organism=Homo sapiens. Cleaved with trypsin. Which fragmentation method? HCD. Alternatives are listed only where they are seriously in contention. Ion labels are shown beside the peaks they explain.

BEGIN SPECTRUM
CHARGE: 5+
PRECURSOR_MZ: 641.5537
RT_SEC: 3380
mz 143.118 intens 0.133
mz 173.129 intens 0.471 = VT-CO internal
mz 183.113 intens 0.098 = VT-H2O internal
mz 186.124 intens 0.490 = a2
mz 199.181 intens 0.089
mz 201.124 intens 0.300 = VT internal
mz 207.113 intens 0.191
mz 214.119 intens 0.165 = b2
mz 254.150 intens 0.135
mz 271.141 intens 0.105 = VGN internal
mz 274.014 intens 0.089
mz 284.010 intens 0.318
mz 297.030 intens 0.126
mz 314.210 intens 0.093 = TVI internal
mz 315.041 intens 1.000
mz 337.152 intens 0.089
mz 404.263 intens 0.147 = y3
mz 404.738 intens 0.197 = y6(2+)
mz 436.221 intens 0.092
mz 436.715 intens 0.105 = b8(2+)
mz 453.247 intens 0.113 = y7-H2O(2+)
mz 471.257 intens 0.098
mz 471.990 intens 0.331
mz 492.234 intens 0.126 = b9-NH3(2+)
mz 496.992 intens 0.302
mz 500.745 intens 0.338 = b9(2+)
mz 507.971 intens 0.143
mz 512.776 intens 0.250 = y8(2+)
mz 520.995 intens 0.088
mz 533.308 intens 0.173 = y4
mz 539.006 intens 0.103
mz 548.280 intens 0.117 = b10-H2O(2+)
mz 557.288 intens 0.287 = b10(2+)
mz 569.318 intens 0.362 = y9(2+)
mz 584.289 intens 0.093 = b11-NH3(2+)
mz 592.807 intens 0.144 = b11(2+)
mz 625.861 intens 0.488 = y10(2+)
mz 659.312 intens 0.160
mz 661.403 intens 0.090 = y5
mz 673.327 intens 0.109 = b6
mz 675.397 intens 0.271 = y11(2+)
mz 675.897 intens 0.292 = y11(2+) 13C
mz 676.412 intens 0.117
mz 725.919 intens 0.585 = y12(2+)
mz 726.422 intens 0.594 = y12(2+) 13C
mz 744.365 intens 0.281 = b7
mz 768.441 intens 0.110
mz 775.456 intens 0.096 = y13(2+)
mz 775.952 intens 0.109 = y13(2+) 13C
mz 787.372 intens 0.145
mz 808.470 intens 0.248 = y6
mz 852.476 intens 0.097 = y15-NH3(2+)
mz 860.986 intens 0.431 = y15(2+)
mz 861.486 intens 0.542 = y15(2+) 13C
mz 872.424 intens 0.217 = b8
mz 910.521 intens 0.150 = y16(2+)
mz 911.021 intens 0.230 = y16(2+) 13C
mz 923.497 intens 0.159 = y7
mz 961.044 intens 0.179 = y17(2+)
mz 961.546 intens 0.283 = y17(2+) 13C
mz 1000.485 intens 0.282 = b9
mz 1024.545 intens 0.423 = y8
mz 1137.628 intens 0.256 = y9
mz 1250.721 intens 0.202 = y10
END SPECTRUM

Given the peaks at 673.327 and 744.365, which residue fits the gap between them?
A residue mass of 71.037, that of alanine (A), matches the observed gap of 71.038.

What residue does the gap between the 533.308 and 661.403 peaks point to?
The difference is 128.095, which corresponds to lysine (K), residue mass 128.095.

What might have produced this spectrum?
- NVDRSTAQQLAVTVGNVTVIITDFKEKTR - 99%

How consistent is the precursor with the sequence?
The theoretical m/z is 641.5535, which gives an error of +0.4 ppm.

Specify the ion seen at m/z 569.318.
It is y9(2+) at m/z 569.318: the last 9 residues (ITDFKEKTR), charge 2+.

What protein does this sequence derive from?
RING1 and YY1-binding protein (RYBP, Q8N488), residues 150 to 178.